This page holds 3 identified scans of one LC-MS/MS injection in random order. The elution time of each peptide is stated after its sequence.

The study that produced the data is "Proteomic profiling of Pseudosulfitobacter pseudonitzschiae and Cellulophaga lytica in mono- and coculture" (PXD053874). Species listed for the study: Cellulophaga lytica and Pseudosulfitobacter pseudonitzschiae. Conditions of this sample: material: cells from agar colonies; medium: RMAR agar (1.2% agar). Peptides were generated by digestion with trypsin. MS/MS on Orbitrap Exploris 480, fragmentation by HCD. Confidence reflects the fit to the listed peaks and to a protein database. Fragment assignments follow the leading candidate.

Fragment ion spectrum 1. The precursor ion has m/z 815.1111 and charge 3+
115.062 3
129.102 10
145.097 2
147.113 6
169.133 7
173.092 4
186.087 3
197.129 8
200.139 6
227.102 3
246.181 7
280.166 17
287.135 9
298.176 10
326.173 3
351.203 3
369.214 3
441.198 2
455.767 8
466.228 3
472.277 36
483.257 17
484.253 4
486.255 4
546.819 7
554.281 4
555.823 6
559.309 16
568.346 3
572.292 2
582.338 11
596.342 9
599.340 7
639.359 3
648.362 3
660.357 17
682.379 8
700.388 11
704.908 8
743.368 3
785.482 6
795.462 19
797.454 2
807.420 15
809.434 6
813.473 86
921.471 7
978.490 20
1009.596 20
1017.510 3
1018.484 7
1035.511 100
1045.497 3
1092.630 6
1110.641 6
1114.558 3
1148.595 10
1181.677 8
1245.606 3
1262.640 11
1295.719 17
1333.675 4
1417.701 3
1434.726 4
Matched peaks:
1035.511 → y_10
813.473 → b_7
472.277 → y_4
1009.596 → b_9
978.490 → y_9
795.462 → b_7-H2O
660.357 → y_6
483.257 → PVTAN internal
280.166 → PVT-H2O internal
1295.719 → b_12
559.309 → y_5
807.420 → y_7
1262.640 → y_12
700.388 → b_6
582.338 → b_11-H2O 2+
129.102 → y_1-H2O
1148.595 → y_11
298.176 → PVT internal
287.135 → TAN internal
596.342 → PVTANI internal
682.379 → b_6-H2O
455.767 → b_8 2+
704.908 → b_13 2+
1181.677 → b_11
197.129 → PV internal
169.133 → PV-CO internal
246.181 → y_2
921.471 → y_8
599.340 → b_5
546.819 → b_10-H2O 2+
1018.484 → y_10-NH3
785.482 → a_7
809.434 → prec-NH3 3+
147.113 → y_1
1110.641 → b_10
555.823 → b_10 2+
1092.630 → b_10-H2O
1333.675 → y_13
486.255 → b_4
1434.726 → y_14
173.092 → TA internal
186.087 → AN internal
326.173 → PEV internal
369.214 → PVTA internal
648.362 → b_12 2+
639.359 → b_12-H2O 2+
227.102 → PE internal
1017.510 → y_10-H2O
1245.606 → y_12-NH3
1417.701 → y_14-NH3
145.097 → TA-CO internal
Candidate peptides: {"KLEDLTIPVTANIGGNFTSPEVK": "99%"}
Retention time: 35.3 min

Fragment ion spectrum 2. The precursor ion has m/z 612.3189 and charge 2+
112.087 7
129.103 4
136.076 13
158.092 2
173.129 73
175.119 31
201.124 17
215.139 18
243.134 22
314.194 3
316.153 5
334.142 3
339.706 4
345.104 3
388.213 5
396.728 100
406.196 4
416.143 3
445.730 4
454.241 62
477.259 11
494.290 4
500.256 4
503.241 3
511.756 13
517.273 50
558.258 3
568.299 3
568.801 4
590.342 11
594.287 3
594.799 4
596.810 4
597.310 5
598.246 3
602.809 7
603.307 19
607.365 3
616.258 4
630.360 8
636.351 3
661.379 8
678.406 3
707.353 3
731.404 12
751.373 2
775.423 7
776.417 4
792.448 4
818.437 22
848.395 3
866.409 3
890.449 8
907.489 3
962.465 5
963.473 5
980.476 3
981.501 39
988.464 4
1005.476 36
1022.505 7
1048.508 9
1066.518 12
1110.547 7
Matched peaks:
517.273 → y_5
981.501 → y_9
175.119 → y_1
243.134 → b_2
818.437 → y_8
603.307 → prec-H2O 2+
215.139 → a_2
136.076 → imm. Y
731.404 → y_7
630.360 → y_6
1110.547 → y_10
112.087 → imm. R-NH3
406.196 → b_3
594.287 → b_5
707.353 → b_6
158.092 → y_1-NH3
Candidate peptides: {"IEYSTIPGTSR": "99%"}
Retention time: 21.7 min

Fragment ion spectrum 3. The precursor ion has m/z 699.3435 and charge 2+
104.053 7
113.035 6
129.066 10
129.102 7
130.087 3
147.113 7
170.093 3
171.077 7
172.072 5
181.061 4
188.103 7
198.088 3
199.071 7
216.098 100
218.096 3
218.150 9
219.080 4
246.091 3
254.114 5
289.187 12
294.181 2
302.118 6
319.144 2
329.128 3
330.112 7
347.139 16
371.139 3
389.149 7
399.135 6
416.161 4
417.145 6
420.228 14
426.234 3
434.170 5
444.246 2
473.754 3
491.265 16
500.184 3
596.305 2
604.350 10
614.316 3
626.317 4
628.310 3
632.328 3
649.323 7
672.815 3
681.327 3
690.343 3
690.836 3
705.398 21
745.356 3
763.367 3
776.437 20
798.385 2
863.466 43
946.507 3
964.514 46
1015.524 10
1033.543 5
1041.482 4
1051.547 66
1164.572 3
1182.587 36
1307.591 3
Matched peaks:
216.098 → b_2
1051.547 → y_11
964.514 → y_10
863.466 → y_9
1182.587 → y_12
705.398 → y_7
776.437 → y_8
491.265 → y_5
347.139 → b_3
420.228 → y_4
289.187 → y_3
604.350 → y_6
218.150 → y_2
104.053 → imm. M
129.102 → y_1-H2O
147.113 → y_1
188.103 → a_2
199.071 → b_2-NH3
330.112 → b_3-NH3
417.145 → b_4-NH3
1033.543 → y_11-H2O
434.170 → b_4
416.161 → b_4-H2O
219.080 → MS internal
246.091 → NM internal
198.088 → b_2-H2O
473.754 → y_10-H2O 2+
218.096 → NM-CO internal
946.507 → y_10-H2O
130.087 → y_1-NH3
690.343 → prec-H2O 2+
690.836 → prec-NH3 2+
1164.572 → y_12-H2O
329.128 → b_3-H2O
319.144 → a_3
Candidate peptides: {"TNMSTSATLAMAAK": "99%"}
Retention time: 23.4 min